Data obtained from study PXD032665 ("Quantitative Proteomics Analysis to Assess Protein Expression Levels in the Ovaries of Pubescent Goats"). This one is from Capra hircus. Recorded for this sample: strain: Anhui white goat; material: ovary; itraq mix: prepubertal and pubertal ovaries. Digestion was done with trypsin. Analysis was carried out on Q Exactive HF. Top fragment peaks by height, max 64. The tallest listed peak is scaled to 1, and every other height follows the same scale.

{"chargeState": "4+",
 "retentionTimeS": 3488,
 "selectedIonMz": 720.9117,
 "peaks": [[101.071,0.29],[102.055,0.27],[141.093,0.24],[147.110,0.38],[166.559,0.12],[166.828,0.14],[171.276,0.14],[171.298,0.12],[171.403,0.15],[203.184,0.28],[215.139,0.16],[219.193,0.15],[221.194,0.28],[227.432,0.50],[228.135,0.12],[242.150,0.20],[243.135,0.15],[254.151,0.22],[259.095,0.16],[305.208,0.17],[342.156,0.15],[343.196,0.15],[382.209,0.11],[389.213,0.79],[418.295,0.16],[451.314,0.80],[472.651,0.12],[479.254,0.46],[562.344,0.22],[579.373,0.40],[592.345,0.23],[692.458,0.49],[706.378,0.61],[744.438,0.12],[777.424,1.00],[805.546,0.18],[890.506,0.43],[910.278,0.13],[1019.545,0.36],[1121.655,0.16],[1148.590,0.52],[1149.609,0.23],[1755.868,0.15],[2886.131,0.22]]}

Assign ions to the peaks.
451.314: y1, 579.373: y2, 692.458: y3, 805.546: y4, 479.254: b1, 592.345: b2, 706.378: b3, 777.424: b4, 890.506: b5, 1019.545: b6, 1148.590: b7, 562.344: y2-NH3, 215.139: internal TL, 228.135: internal LN, 242.150: internal LQ, 243.135: internal LE, 343.196: internal TLQ, 101.071: imm(Q), 102.055: imm(E)

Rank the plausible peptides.
(+304.21)-C(+71.04)LNALEELGTLQVTSQILQK(+304.21)
Estimated probability: 0.90
Runners-up: -

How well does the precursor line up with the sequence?
Using the theoretical m/z of 720.9136, one obtains an error of -2.6 ppm.

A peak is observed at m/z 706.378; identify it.
m/z 706.378 is labelled b3, which refers to the first 3 residues (CLN), charge 1+.

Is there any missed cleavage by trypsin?
It has none.

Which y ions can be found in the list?
y1, y2, y3 and y4.